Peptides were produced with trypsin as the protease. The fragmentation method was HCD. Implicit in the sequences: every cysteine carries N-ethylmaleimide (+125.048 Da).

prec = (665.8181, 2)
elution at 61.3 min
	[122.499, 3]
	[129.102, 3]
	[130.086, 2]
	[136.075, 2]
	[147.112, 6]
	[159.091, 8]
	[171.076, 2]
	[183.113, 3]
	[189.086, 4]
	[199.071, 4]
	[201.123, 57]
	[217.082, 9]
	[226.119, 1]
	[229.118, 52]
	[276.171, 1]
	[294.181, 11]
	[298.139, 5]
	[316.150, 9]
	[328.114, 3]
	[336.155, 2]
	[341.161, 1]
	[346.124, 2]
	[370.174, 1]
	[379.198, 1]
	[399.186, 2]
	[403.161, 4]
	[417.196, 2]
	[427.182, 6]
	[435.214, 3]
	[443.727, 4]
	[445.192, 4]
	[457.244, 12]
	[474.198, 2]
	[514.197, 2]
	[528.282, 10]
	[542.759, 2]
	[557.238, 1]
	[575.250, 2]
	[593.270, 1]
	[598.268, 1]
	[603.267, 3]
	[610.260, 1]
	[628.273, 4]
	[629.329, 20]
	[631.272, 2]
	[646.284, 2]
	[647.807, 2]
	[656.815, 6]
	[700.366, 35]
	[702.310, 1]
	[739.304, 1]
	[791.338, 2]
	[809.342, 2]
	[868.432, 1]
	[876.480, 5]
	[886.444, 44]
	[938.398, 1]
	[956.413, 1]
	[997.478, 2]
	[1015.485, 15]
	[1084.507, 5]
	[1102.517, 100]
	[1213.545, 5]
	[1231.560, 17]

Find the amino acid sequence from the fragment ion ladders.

The precursor m/z of 665.8181 at charge 2+ translates to a neutral mass of 1329.622 Da.

y ions read from the C-terminal end; the starting point is water plus a proton (19.018):
y1 147.112: +128.094 = K
y2 294.181: +147.069 = F
y3 457.244: +163.063 = Y
y4 528.282: +71.038 = A
y5 629.329: +101.047 = T
y6 700.366: +71.037 = A
y7 886.444: +186.078 = W
y8 1015.485: +129.041 = E
y9 1102.517: +87.032 = S
y10 1231.560: +129.043 = E
Subtracting the last y ion from MH+: 99.07 = V

b series, reading in from the N-terminus, initial value a proton (1.007):
b2 229.118: +228.111 = a gap that fits D + L/I, or E + V, or M + P (order open)
b3 316.150: +87.032 = S
b4 445.192: +129.042 = E
b5 631.272: +186.080 = W
b6 702.310: +71.038 = A

The peptide VESEWATAYFK is the match, with a theoretical mass of 1329.624 Da.

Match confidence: confident
Annotation: y1 +K 147.11, y2 +F 294.18, y3 +Y 457.24, y4 +A 528.28, y5 +T 629.33, y6 +A 700.37, y7 +W 886.44, y7(2+) 443.73, y8 +E 1015.49, y9 +S 1102.52, y10 +E 1231.56, b2 +VE 229.12, b3 +S 316.15, b4 +E 445.19, b5 +W 631.27, b6 +A 702.31, y1-H2O 129.10, y1-NH3 130.09, y2-H2O 276.17, y7-H2O 868.43, y7-NH3(2+) 435.21, y8-H2O 997.48, y9-H2O 1084.51, y9-H2O(2+) 542.76, y10-H2O 1213.55, b3-H2O 298.14, b4-H2O 427.18, a2 201.12, a4 417.20, parent-H2O(2+) 656.82, internal ES-CO 189.09, internal ES-H2O 199.07, internal ES 217.08, internal ESE-H2O 328.11, internal TAY 336.16, internal ESE 346.12, internal SEW 403.16, internal SEWA 474.20, Imm-Y 136.08, Imm-W 159.09